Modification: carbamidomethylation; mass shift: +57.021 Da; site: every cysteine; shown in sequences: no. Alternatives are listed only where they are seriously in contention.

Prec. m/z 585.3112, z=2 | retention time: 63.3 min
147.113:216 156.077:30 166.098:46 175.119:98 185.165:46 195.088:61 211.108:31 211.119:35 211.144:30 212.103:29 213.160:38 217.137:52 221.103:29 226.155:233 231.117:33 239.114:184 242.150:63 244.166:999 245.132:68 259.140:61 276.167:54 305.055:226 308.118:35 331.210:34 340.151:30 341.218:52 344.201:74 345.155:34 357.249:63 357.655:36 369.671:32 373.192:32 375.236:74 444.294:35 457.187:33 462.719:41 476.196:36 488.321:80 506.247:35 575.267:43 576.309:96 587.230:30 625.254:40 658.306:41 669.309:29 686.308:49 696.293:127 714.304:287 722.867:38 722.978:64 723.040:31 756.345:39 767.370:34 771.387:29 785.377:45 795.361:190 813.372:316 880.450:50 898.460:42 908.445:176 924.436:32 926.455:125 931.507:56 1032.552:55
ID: HTMSWAVIPK, probability 99%
Mods: none
Chemical formula: C54H84N14O13S
Monoisotopic mass: 1168.6063 Da
Precursor mass error: +1.3 ppm
Bonds covered: 7 of 9
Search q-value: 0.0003
Organism: Mus musculus
Observed mass: 1168.608 Da
Interpreted peaks:
  147.11 y1
  185.17 internal VI-CO
  211.12 a2
  211.14 internal IP
  213.16 internal VI
  221.10 b2-H2O
  226.16 y2-H2O
  239.11 b2
  244.17 y2
  345.16 internal SWA
  357.25 y3
  357.66 b6++
  457.19 b4
  476.20 internal MSWA
  576.31 precursor-H2O++
  625.25 b5-H2O
  686.31 a6
  696.29 b6-H2O
  714.30 b6
  785.38 a7
  795.36 b7-H2O
  813.37 b7
  898.46 a8
  908.45 b8-H2O
  926.46 b8
  931.51 y8
  1032.55 y9

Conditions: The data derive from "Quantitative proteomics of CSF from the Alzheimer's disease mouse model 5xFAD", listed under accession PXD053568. Sample species: Mus musculus. Conditions of this sample: material: cerebrospinal fluid. Protease: trypsin. Fragment spectra were generated by HCD and measured on Q Exactive HF.